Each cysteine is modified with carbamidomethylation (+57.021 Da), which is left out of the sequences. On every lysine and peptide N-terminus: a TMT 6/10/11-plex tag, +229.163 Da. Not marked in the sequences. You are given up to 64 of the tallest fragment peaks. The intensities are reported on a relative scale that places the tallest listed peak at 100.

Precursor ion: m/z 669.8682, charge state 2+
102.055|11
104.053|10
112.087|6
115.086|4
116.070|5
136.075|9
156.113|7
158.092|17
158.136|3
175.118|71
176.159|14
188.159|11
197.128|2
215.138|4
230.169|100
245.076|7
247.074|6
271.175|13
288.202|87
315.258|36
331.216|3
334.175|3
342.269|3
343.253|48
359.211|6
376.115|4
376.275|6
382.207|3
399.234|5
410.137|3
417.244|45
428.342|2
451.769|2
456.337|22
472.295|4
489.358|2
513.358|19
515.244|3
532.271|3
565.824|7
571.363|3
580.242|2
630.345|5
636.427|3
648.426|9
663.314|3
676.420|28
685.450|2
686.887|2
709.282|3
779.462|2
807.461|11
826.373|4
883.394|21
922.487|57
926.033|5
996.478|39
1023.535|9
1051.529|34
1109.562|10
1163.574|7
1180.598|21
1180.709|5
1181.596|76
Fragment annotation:
immonium E	102.055
immonium M	104.053
immonium R-NH3	112.087
immonium Y	136.075
y1-NH3	158.092
y1	175.118
whole tag	230.169
DE internal	245.076
MD internal	247.074
y2-NH3	271.175
y2	288.202
a1	315.258
LGY internal	334.175
b1	343.253
MDE internal	376.115
y3-H2O	399.234
YMD internal	410.137
y3	417.244
a2	428.342
b2	456.337
b3	513.358
y4-NH3	515.244
y4	532.271
a4	648.426
y5	663.314
b4	676.420
a5	779.462
b5	807.461
y6	826.373
y7	883.394
b6	922.487
y8	996.478
a7	1023.535
b7	1051.529
Peptide call: ILGYMDEIR (99%)
Mods: only the fixed ones
Molecular formula: C57[13C]4H100N13[15N]O17S
Precursor mass error: +0.2 ppm
Share of listed intensity explained: 76%
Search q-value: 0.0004
Protein's organism: Nematostella vectensis
Stretches of unproven order: none

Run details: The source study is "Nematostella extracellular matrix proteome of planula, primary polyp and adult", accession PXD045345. Biological source: Nematostella vectensis. Conditions of this sample: material: decellularized mesoglea (extracellular matrix). The digestion used trypsin. The data come from Q Exactive.